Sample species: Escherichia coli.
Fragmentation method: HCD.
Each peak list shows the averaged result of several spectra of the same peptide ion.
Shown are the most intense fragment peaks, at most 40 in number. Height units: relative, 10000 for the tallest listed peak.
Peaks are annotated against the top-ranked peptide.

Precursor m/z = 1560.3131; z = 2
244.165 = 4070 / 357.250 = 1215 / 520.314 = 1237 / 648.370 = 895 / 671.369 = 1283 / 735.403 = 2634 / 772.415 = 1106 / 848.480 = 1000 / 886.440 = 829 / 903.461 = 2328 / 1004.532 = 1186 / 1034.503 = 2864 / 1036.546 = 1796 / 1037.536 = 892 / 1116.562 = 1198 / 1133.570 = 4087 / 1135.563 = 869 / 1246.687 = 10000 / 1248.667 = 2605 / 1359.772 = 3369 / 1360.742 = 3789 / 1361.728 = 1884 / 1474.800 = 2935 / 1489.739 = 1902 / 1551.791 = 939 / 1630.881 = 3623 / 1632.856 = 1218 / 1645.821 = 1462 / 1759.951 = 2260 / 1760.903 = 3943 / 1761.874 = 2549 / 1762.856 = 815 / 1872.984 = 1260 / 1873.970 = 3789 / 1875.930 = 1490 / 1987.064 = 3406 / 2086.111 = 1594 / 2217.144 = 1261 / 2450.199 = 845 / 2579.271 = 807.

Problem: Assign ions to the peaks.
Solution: y2 at 244.165 | y3 at 357.250 | y4 at 520.314 | y5 at 648.370 | y6 at 735.403 | y7 at 848.480 | y9 at 1036.546 | y11 at 1246.687 | y12 at 1359.772 | y13 at 1474.800 | y15 at 1630.881 | y16 at 1759.951 | y17 at 1872.984 | y18 at 1987.064 | y19 at 2086.111 | y20 at 2217.144 | b6 at 671.369 | b7 at 772.415 | b8 at 903.461 | b9 at 1034.503 | b10 at 1133.570 | b13 at 1489.739 | b15 at 1645.821 | b17 at 1873.970 | b8-NH3 at 886.440 | b10-NH3 at 1116.562 | parent-NH3++ at 1551.791 | y9 iso1 at 1037.536

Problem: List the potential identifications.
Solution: IKNSVETMMVNLEGVDIPLGMISQYLPK (confidence 99%)

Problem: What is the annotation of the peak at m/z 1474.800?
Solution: Peak at m/z 1474.800, assigned y13: the last 13 residues (DIPLGMISQYLPK), charge 1+.

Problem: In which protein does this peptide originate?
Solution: D-tagatose-1,6-bisphosphate aldolase subunit GatZ (gatZ, P0C8J8), residues 358 to 385.

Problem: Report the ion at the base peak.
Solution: The peak at m/z 1246.687 comes from y11, that is, the last 11 residues (PLGMISQYLPK), charge 1+.

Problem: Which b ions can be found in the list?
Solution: b6, b7, b8, b9, b10, b13, b15 and b17.